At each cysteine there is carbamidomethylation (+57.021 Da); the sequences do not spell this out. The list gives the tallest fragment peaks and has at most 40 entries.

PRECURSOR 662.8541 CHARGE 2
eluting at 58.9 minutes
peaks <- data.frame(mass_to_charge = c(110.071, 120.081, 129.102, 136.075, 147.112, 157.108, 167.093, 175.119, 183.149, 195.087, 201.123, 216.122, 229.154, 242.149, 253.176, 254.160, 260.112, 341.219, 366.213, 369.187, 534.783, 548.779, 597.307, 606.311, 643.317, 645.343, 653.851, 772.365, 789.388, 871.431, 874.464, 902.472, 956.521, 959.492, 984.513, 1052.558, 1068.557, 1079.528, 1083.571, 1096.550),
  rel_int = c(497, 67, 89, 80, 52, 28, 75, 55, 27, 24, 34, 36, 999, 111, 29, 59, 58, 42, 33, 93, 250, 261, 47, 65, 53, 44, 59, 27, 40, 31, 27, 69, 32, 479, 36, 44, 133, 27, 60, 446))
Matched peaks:
* 229.154 = y2
* 110.071 = immonium H
* 959.492 = b9
* 1096.550 = b10
* 548.779 = b10²⁺
* 1068.557 = a10
* 369.187 = b3
* 136.075 = immonium Y
* 167.093 = internal GH-CO
* 902.472 = b8
* 254.160 = b2
* 653.851 = p-H2O²⁺
* 597.307 = b11²⁺
* 789.388 = b7
* 201.123 = internal SL
* 366.213 = y3
* 956.521 = y9
* 772.365 = b7-NH3
* 1079.528 = b10-NH3
* 195.087 = internal GH
Potential peptides:
1. RPDLYGSLGHPL (prob. 99%)
Molecular formula: C60H93N17O17
Calculated monoisotopic mass: 1323.6935 Da
Error: +0.1 ppm
Backbone bonds with an ion: 7 of 11
Source protein: Deaminated glutathione amidase (Nit1, Q8VDK1)
Location: 311-322
Precursor neutral mass: 1323.694 Da
Peptide ends: one end was not made by the enzyme
Order not fixed by the main ion series: R1-P2, L4-S7

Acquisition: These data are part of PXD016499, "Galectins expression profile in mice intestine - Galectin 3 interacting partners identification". Sampled organism(s): Mus musculus. Jejunum enterocyte lysates (Triton X-100/NP40); lactose-agarose pull-down with on-bead trypsin/LysC digestion, or Gal3-His Ni-NTA pull-down, SDS-PAGE band, in-gel digestion, StageTip desalting; nanoLC-MS/MS on Q Exactive HF-X or Orbitrap Fusion. Recorded for this sample: strain: C57BL/6; material: jejunum enterocytes. The proteins were cleaved with trypsin. The technique used to fragment the peptides was HCD.